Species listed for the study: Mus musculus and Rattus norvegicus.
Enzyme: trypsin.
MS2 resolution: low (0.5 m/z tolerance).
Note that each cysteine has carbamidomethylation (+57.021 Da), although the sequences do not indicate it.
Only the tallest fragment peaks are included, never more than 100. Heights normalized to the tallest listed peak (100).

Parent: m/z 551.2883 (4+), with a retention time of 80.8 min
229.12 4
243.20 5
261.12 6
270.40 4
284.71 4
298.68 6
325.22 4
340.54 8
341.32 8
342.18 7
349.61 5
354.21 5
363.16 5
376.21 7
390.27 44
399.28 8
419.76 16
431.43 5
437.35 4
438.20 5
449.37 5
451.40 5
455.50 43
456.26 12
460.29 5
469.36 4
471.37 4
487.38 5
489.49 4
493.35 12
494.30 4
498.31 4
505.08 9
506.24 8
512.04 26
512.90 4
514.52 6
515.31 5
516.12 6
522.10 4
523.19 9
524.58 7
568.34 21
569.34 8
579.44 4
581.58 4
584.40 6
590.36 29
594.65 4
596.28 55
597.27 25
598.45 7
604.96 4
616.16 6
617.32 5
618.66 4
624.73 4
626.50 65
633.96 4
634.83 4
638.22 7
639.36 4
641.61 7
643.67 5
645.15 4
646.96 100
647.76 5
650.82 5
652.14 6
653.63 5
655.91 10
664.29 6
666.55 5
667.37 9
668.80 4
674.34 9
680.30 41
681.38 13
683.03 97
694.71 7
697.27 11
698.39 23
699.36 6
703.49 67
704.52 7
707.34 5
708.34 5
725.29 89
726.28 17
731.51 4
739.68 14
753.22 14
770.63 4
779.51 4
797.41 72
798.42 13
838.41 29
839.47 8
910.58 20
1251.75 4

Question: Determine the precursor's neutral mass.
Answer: By the relation M = (m/z − 1.00728) × 4, M is 2201.124 Da.

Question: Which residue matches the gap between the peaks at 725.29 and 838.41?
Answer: The gap amounts to 113.12; the matching residue is leucine or isoleucine (L/I) at residue mass 113.08.

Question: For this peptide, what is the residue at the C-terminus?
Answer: K = lysine.

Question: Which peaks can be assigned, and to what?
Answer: 646.96 (y11++); 683.03 (b13++); 725.29 (y6+); 797.41 (b8+); 703.49 (y12++); 626.50 (b12++); 596.28 (y5+); 680.30 (b7-H2O+); 838.41 (y7+); 590.36 (y10++); 698.39 (b7+); 910.58 (b9+ or y16++); 726.28 (y6+ isotope); 419.76 (y7++); 739.68 (b14++); 753.22 (y13++); 681.38 (b7-H2O+ isotope); 798.42 (b8+ isotope); 674.34 (b13-H2O++ or b13-NH3++); 839.47 (y7+ isotope); 376.21 (y3+); 261.12 (y2+); 699.36 (b7+ isotope); 243.20 (y2-H2O+); 707.34 (y6-H2O+); 498.31 (b5+); 1251.75 (b12+)

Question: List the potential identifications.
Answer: VPEGDVTVILNNLLEGYDNK 99%

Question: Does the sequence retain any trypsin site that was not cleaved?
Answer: Count: 0.

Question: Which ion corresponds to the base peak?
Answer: m/z 646.96 is due to y11++, that is, the last 11 residues (LNNLLEGYDNK), charge 2+.

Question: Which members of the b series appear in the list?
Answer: b5, b7, b8, b12, b13 and b14.

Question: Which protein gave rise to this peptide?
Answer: Gamma-aminobutyric acid receptor subunit gamma-2 (Gabrg2, P22723, Mus musculus), residues 60 to 79 (shared; other genes: 1).